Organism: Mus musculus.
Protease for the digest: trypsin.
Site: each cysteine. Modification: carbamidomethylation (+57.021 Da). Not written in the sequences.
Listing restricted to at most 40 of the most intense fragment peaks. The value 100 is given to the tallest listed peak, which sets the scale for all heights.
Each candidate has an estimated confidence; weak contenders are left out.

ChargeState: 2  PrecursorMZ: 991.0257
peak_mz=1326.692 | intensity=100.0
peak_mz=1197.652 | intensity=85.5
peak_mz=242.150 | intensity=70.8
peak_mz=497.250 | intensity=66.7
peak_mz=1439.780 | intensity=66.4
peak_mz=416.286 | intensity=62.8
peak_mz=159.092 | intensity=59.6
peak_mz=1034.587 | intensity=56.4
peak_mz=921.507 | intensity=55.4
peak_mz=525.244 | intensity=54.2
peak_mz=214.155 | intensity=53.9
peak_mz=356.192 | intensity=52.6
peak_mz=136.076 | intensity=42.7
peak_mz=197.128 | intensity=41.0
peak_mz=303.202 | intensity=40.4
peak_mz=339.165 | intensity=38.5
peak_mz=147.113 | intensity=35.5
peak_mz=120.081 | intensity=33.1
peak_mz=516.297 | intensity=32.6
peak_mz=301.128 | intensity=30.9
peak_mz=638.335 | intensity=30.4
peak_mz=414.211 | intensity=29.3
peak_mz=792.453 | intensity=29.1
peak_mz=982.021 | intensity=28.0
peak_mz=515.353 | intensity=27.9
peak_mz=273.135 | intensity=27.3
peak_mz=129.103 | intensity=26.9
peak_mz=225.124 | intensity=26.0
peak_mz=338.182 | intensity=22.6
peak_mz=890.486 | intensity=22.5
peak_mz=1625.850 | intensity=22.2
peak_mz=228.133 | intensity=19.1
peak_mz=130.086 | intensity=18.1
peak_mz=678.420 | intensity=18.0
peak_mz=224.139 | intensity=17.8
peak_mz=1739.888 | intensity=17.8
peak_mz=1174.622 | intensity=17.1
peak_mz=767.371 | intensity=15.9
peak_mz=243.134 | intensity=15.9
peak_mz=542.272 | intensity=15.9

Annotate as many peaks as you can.
1326.69 [y(11)+] | 1197.65 [y(10)+] | 242.15 [b(2)+] | 1439.78 [y(12)+] | 416.29 [y(4)+] | 159.09 [immonium W] | 1034.59 [y(9)+] | 921.51 [y(8)+] | 525.24 [b(4)-NH3+] | 214.16 [a(2)+] | 356.19 [b(3)+] | 136.08 [immonium Y] | 303.20 [y(3)+] | 339.17 [b(3)-NH3+] | 147.11 [y(1)+] | 301.13 [int(NW)] | 638.34 [b(5)-NH3+] | 414.21 [int(LNW)] | 792.45 [y(7)+] | 982.02 [prec-H2O++] | 515.35 [y(5)+] | 273.14 [int(NW-CO)] | 129.10 [y(1)-H2O+] | 225.12 [b(2)-NH3+] | 338.18 [b(3)-H2O+] | 1625.85 [y(13)+] | 228.13 [int(LN)] | 130.09 [y(1)-NH3+] | 678.42 [y(6)+] | 224.14 [b(2)-H2O+] | 1739.89 [y(14)+] | 767.37 [b(6)-NH3+] | 243.13 [int(LE)] | 542.27 [b(4)+]

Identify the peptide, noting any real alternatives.
QLNWLEYIENYVLGVK, 0.99